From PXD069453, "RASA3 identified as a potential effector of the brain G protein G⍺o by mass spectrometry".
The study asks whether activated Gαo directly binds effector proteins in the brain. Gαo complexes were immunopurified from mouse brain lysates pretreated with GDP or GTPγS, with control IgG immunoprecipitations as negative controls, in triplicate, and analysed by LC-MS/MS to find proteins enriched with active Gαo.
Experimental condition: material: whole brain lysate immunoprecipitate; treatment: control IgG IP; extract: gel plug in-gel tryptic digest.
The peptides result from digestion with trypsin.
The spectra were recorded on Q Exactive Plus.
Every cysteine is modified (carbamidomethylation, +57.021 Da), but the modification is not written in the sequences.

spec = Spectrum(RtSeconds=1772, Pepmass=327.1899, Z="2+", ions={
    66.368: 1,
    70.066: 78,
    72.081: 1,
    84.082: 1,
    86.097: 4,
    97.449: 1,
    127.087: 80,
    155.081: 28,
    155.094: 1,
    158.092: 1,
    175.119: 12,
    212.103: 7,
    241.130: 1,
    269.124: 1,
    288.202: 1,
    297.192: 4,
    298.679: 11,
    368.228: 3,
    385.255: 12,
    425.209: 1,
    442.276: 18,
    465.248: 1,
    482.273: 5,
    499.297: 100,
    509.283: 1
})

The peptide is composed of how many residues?
7 residues long.

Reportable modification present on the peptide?
No, none.

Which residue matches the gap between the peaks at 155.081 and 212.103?
The gap comes to 57.022. The residue that fits is glycine (G), residue mass 57.021.

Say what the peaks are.
Imm-P = 70.066 | Imm-L/I = 86.097 | a2 = 127.087 | b2 = 155.081 | y1-NH3 = 158.092 | y1 = 175.119 | b3 = 212.103 | a4 = 241.130 | b4 = 269.124 | y2 = 288.202 | y6 2+ = 298.679 | y3-NH3 = 368.228 | y3 = 385.255 | y4 = 442.276 | y5-NH3 = 482.273 | y5 = 499.297

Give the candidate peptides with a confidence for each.
GPGGPLR - 0.99

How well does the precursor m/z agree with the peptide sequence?
A theoretical m/z of 327.1901 puts the error at -0.6 ppm.